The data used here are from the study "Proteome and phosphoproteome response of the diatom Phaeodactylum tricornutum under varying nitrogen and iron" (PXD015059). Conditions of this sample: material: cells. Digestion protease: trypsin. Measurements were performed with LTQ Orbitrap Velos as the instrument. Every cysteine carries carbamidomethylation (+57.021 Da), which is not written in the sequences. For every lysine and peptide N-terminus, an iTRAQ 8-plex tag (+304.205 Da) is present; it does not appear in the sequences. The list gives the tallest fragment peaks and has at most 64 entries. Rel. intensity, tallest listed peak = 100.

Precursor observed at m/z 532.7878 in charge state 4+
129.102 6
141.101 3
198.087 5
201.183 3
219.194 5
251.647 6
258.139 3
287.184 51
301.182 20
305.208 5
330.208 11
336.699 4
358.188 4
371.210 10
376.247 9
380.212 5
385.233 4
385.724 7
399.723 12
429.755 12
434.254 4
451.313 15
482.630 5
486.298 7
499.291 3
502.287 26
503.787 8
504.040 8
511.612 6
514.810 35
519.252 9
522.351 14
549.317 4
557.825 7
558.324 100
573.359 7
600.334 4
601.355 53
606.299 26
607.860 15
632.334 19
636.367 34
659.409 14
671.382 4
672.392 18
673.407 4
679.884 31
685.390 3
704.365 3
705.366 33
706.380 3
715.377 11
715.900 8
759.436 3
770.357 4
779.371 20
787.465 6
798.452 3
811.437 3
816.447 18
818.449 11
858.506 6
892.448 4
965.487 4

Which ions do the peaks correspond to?
558.324 = y8++; 601.355 = b4-H3PO4+; 514.810 = y7++; 636.367 = y10++; 679.884 = y11++; 502.287 = b3-H3PO4+; 816.447 = b7-H3PO4+; 672.392 = b5-H3PO4+; 607.860 = y9++; 451.313 = y1+; 522.351 = y2+; 659.409 = y3+; 429.755 = y5++; 330.208 = y3++; 376.247 = b1+; 385.724 = y4-NH3++; 486.298 = y6++; 858.506 = y5+; 787.465 = y4+; 305.208 = whole tag; 549.317 = y8-H2O++

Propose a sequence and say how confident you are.
AGS(+79.97)VASGVSGLAQHAK
ID confidence: 99%

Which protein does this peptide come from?
Uncharacterized protein (PTTT1_LOCUS49887, A0A8J9X8N0), residues 66 to 81.

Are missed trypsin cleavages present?
No, none.

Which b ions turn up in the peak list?
b1.

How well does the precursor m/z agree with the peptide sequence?
Error in ppm: -3.7 (calculated m/z 532.7897).